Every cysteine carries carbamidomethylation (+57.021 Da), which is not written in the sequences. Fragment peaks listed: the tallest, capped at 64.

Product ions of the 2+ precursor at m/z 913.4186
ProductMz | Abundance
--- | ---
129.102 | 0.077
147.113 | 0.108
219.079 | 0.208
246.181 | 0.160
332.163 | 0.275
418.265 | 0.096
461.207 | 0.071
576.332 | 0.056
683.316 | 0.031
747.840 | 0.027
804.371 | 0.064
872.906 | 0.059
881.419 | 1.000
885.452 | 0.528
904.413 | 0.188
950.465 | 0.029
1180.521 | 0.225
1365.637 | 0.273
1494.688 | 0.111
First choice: M[Oxidation]ALEGKDDNEMGTTAVK
How sure: 0.99
Not ruled out: -
Modifications: oxidation on M1; Bonds covered: 9 of 16; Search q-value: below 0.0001; Measured neutral mass: 1824.823 Da
Peaks accounted for:
129.102 y1-H2O
147.113 y1
219.079 b2
246.181 y2
332.163 b3
418.265 y4
461.207 b4
576.332 y6
683.316 y13++
747.840 y14++
804.371 y15++
881.419 prec-CH4SO++
904.413 prec-H2O++
950.465 y9
1180.521 y11
1365.637 y13
1494.688 y14

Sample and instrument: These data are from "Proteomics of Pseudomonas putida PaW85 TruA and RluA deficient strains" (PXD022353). Source species: Pseudomonas putida KT2440. Experimental condition: strain: PaW85 (KT2440 isogenic); material: whole cells; genotype: wild type; medium: M9 glucose + casamino acids; time: mid-log phase. Enzymatic digestion was performed using trypsin. The measurements were made on LTQ Orbitrap XL.